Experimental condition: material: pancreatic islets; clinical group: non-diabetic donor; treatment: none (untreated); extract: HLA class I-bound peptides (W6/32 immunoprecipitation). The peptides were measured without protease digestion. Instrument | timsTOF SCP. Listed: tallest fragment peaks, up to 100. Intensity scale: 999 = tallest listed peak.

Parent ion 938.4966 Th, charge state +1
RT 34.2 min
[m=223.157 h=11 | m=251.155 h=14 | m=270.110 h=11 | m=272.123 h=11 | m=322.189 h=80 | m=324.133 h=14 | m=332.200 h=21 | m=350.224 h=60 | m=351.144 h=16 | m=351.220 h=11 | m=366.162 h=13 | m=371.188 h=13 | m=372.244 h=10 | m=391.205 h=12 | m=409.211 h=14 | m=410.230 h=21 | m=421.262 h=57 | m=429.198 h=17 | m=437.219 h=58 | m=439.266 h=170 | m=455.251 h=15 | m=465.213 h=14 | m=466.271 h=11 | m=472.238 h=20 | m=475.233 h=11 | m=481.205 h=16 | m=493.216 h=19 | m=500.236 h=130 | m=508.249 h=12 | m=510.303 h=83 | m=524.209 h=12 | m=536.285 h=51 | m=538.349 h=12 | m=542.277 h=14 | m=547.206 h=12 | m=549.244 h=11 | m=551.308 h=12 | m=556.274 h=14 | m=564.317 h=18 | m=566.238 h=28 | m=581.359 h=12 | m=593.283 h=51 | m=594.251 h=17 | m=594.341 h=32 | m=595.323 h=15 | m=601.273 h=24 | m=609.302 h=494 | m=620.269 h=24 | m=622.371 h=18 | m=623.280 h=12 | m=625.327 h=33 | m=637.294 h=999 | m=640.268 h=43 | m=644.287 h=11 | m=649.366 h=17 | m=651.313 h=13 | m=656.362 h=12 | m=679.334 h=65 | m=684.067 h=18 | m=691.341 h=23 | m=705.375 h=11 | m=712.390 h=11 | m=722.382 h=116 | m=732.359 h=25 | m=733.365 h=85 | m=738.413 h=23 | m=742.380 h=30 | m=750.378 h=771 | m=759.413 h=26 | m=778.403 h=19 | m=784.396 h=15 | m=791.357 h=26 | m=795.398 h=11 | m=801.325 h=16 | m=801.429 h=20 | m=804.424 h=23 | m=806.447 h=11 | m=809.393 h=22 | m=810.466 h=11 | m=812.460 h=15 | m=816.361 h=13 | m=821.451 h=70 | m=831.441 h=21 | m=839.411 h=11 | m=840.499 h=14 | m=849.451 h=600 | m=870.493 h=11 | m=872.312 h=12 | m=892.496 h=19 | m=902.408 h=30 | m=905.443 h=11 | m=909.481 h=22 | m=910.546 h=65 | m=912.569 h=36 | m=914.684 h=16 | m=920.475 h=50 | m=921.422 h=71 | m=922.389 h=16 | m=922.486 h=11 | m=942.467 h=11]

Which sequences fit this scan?
AEIDAHLVA
ID confidence: 99%

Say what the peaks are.
b_6 = 637.294; b_7 = 750.378; b_8 = 849.451; a_6 = 609.302; y_4 = 439.266; b_5 = 500.236; a_7 = 722.382; y_5 = 510.303; AHL internal = 322.189; a_8 = 821.451; HLV internal = 350.224; IDAH internal = 437.219; y_4-H2O = 421.262; precursor-H2O = 920.475; y_6 = 625.327; y_7 = 738.413; b_8-H2O = 831.441; a_5 = 472.238; b_4 = 429.198; HL internal = 251.155; DAH internal = 324.133; HL-CO internal = 223.157

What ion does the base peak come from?
m/z 637.294 is due to b_6, that is, the first 6 residues (AEIDAH), charge 1+.

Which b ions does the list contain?
b4, b5, b6, b7 and b8.

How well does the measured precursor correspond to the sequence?
The mass error is +2.6 ppm, as the calculated m/z is 938.4942.

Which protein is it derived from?
Proteasome subunit alpha type-6 (PSMA6, P60900), residues 233 to 241.